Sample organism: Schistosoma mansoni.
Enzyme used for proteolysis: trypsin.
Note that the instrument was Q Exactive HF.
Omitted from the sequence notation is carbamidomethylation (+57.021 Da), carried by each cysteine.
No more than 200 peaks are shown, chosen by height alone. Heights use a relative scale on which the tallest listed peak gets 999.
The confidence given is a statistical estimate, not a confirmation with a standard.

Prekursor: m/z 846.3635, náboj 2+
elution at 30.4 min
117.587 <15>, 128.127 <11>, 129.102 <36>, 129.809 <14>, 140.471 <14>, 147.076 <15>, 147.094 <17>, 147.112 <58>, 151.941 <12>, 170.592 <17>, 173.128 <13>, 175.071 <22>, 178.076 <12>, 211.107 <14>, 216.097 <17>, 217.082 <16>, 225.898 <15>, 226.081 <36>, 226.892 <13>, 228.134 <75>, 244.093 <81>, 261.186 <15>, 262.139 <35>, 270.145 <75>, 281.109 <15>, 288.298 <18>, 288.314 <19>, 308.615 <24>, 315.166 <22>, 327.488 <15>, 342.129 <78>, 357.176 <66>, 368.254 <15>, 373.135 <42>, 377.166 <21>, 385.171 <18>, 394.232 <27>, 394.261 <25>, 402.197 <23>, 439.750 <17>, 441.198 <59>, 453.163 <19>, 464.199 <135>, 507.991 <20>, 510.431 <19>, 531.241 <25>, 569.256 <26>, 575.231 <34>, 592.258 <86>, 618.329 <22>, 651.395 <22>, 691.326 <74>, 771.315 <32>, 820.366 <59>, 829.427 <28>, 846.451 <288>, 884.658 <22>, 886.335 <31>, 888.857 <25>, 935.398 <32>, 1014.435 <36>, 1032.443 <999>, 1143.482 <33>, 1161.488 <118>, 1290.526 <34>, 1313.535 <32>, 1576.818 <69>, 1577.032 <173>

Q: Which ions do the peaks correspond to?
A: 147.112 = y1 +K; 262.139 = y2 +D; 377.166 = y3 +D; 464.199 = y4 +S; 592.258 = y5 +Q; 691.326 = y6 +V; 820.366 = y7 +E; 935.398 = y8 +D; 1032.443 = y9 +P; 1161.488 = y10 +E; 1290.526 = y11 +E; 175.071 = b2 +SS; 402.197 = b4 +LN; 531.241 = b5 +E; 129.102 = y1-H2O; 575.231 = y5-NH3; 1014.435 = y9-H2O; 1143.482 = y10-H2O; 270.145 = b3-H2O; 385.171 = b4-NH3; 147.076 = a2; 216.097 = int. QS; 226.081 = int. NE-H2O; 228.134 = int. LN; 244.093 = int. NE; 315.166 = int. SLN; 342.129 = int. EPD; 357.176 = int. LNE; 373.135 = int. NEE; 441.198 = int. PDEV; 569.256 = int. PDEVQ

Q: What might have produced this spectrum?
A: SSLNEEPDEVQSDDK
Conf.: high, 99%
Alternative assignments: -

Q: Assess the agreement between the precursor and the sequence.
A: The calculated m/z is 846.3658, so the error is -2.7 ppm.

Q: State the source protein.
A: 200-kDa GPI-anchored surface glycoprotein (A0A3Q0KCT5), residues 1638 to 1652; the same sequence is also encoded elsewhere (other genes: 1).